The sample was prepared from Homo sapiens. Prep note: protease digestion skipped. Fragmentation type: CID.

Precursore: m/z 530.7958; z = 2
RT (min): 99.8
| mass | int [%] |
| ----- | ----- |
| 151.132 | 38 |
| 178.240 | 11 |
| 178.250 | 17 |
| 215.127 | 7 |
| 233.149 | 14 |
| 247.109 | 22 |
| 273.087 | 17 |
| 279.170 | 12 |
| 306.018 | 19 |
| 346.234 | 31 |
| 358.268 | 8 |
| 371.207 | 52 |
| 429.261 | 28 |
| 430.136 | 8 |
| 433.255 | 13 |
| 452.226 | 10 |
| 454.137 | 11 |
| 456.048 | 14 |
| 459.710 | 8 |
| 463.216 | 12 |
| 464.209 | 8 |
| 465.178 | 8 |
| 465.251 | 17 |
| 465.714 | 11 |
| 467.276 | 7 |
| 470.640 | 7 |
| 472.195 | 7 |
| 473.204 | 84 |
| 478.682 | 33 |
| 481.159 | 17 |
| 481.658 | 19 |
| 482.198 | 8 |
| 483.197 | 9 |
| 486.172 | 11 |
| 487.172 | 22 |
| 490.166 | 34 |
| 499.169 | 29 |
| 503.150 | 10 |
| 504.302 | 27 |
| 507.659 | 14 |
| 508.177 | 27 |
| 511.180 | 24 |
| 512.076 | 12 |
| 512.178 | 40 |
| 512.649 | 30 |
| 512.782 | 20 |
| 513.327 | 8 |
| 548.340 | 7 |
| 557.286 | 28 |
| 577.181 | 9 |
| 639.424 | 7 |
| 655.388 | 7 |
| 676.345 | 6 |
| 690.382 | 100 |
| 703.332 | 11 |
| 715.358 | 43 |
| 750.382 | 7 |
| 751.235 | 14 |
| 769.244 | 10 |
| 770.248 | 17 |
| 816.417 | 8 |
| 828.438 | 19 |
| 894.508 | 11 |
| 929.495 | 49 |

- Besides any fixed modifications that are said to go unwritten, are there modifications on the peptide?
  No, nothing to report.

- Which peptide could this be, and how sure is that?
  ALWWGTITL - 99%

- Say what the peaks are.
  233.149 → y2+
346.234 → y3+
371.207 → b3+
504.302 → y5+
557.286 → b4+
690.382 → y6+
715.358 → b6+
828.438 → b7+
929.495 → b8+

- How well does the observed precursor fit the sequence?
  That is an error of +1.6 ppm, since the calculated m/z is 530.7949.

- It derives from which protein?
  Potassium voltage-gated channel subfamily KQT member 5 (KCNQ5, Q9NR82), residues 301 to 309.

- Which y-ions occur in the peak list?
  y2, y3, y5 and y6.